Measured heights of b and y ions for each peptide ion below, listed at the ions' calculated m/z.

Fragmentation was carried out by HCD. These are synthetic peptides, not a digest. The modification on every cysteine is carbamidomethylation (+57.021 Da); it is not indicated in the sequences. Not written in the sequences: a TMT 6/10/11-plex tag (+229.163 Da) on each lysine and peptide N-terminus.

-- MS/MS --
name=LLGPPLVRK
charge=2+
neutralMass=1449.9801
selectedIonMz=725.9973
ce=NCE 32
> 343.25 100.0 [b1]
> 376.28 57.0 [y1]
> 456.34 72.0 [b2]
> 469.82 15.0 [y6²⁺]
> 498.33 7.0 [y7²⁺]
> 513.36 56.0 [b3]
> 532.38 5.0 [y2]
> 538.36 11.0 [b8²⁺]
> 554.87 12.0 [y8²⁺]
> 820.55 6.0 [b6]
> 841.58 6.0 [y5]
> 919.62 4.0 [b7]
> 938.63 37.0 [y6]
> 995.66 71.0 [y7]
> 1108.74 65.0 [y8]

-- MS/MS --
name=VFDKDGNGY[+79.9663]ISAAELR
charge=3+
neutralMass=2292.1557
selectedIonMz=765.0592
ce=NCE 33
> 175.12 26.0 [y1]
> 288.20 63.0 [y2]
> 329.24 17.0 [b1]
> 417.25 4.0 [y3]
> 474.80 7.0 [b4²⁺]
> 476.31 4.0 [b2]
> 488.28 5.0 [y4]
> 532.31 100.0 [b5²⁺]
> 559.32 4.0 [y5]
> 560.82 7.0 [b6²⁺]
> 591.33 29.0 [b3]
> 617.85 19.0 [b7²⁺]
> 646.35 15.0 [y6]
> 767.87 17.0 [b9²⁺]
> 824.41 10.0 [b10²⁺]
> 851.92 25.0 [y13²⁺]
> 867.93 5.0 [b11²⁺]
> 903.45 7.0 [b12²⁺]
> 909.44 4.0 [y14²⁺]
> 938.97 12.0 [b13²⁺]
> 982.97 14.0 [y15²⁺]
> 1002.47 3.0 [y8]
> 1003.49 31.0 [b14²⁺]
> 1059.49 14.0 [y9]
> 1060.03 12.0 [b15²⁺]
> 1230.55 23.0 [y11]

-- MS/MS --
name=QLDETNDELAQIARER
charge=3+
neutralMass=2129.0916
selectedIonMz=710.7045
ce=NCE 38
> 175.12 100.0 [y1]
> 304.16 15.0 [y2]
> 358.23 55.0 [b1]
> 386.72 11.0 [y6²⁺]
> 422.24 9.0 [y7²⁺]
> 471.31 35.0 [b2]
> 478.79 37.0 [y8²⁺]
> 531.30 12.0 [y4]
> 543.31 86.0 [y9²⁺]
> 586.34 99.0 [b3]
> 644.38 12.0 [y5]
> 708.37 23.0 [y12²⁺]
> 715.38 62.0 [b4]
> 772.44 18.0 [y6]
> 772.89 52.0 [y13²⁺]
> 816.43 36.0 [b5]
> 843.48 20.0 [y7]
> 930.47 16.0 [b6]
> 956.56 13.0 [y8]
> 978.50 32.0 [b15²⁺]
> 1045.50 38.0 [b7]
> 1085.61 11.0 [y9]
> 1174.54 22.0 [b8]

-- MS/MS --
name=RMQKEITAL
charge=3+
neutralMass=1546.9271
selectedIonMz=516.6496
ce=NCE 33
> 132.10 3.0 [y1]
> 203.14 3.0 [y2]
> 516.32 34.0 [y7²⁺]
> 517.31 100.0 [b2]
> 566.34 2.0 [b5²⁺]
> 622.88 2.0 [b6²⁺]
> 673.40 3.0 [b7²⁺]
> 708.92 2.0 [b8²⁺]

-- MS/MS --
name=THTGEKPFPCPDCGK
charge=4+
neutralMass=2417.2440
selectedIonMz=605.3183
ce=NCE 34
> 297.17 9.0 [y3²⁺]
> 371.55 35.0 [b6³⁺]
> 376.28 16.0 [y1]
> 378.20 7.0 [b5²⁺]
> 403.21 71.0 [y5²⁺]
> 403.90 15.0 [b7³⁺]
> 433.30 52.0 [y2]
> 452.93 63.0 [b8³⁺]
> 468.28 11.0 [b2]
> 485.28 8.0 [b9³⁺]
> 531.75 17.0 [y7²⁺]
> 538.62 11.0 [b10³⁺]
> 556.83 100.0 [b6²⁺]
> 593.33 63.0 [y3]
> 609.32 8.0 [b12³⁺]
> 678.89 88.0 [b8²⁺]
> 708.35 37.0 [y4]
> 755.39 7.0 [b5]
> 805.41 76.0 [y5]
> 807.43 41.0 [b10²⁺]
> 913.47 9.0 [b12²⁺]
> 965.44 5.0 [y6]

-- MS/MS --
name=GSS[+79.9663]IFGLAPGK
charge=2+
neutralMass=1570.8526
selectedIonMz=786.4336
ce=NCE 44
> 287.19 25.0 [b1]
> 374.22 24.0 [b2]
> 376.28 37.0 [y1]
> 433.30 8.0 [y2]
> 530.35 100.0 [y3]
> 541.22 1.0 [b3]
> 601.39 25.0 [y4]
> 714.47 2.0 [y5]
> 771.49 8.0 [y6]
> 918.56 5.0 [y7]

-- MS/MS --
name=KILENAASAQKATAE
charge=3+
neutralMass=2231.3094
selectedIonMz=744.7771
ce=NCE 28
> 407.30 40.0 [b3²⁺]
> 471.82 40.0 [b4²⁺]
> 528.84 40.0 [b5²⁺]
> 564.36 80.0 [b6²⁺]
> 599.88 100.0 [b7²⁺]
> 643.40 40.0 [b8²⁺]
> 678.92 20.0 [b9²⁺]
> 742.95 20.0 [b10²⁺]
> 748.44 20.0 [y5]
> 876.50 20.0 [y6]
> 1034.57 40.0 [y8]